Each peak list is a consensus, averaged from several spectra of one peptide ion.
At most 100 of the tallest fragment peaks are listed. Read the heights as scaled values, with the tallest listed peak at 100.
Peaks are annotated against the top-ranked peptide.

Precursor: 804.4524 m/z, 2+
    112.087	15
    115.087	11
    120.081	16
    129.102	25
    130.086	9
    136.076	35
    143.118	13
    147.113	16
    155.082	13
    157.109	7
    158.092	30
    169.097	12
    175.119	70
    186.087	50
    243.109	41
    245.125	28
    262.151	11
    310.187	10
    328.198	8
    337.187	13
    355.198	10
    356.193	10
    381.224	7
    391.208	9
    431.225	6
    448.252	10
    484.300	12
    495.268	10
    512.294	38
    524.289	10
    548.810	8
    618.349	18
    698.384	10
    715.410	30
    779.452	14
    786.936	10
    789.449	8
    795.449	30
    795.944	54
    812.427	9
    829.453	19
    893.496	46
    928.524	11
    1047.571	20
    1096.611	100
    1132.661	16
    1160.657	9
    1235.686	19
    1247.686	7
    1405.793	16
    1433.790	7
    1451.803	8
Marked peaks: y1+ +R = 175.119, y2+ +S = 262.151, y4+ +SV = 448.252, y7+ +PGI = 715.410, y8+ +N = 829.453, y9+ +V = 928.524, y11+ +PA = 1096.611, y11++ = 548.810, b2+ +NA = 186.087, b3+ +G = 243.109, b4+ +I = 356.193, b5+ +R = 512.294, b8+ +PAV = 779.452, b9+ +N = 893.496, b11+ +PG = 1047.571, b11++ = 524.289, b12+ +I = 1160.657, b13+ +S = 1247.686, b15+ +VS = 1433.790, y1-H2O+ = 157.109, y2-NH3+ = 245.125, y4-NH3+ = 431.225, y7-NH3+ = 698.384, y8-NH3+ = 812.427, y12-NH3+ = 1235.686, y14-NH3+ = 1405.793, b5-NH3+ = 495.268, b8-H2O++ = 381.224, a2+ = 158.092, a4+ = 328.198, a5+ = 484.300, a12+ = 1132.661, precursor-H2O++ = 795.449, precursor-NH3++ = 795.944, internal PG = 155.082, internal PA = 169.097, internal PGIS = 355.198, Imm-R-NH3 = 112.087
Rank 1: NAGIRPAVNPGISVSR
Conf.: confident, 99%
Other contenders: none in contention
PTMs: none
Formula: C68H118N24O21
Backbone bonds with an ion: 12 of 15
Source protein: ATP synthase subunit alpha (atpA, P0ABB0)
Protein's organism: Escherichia coli

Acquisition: Derived from Escherichia coli. MS/MS fragmentation: HCD.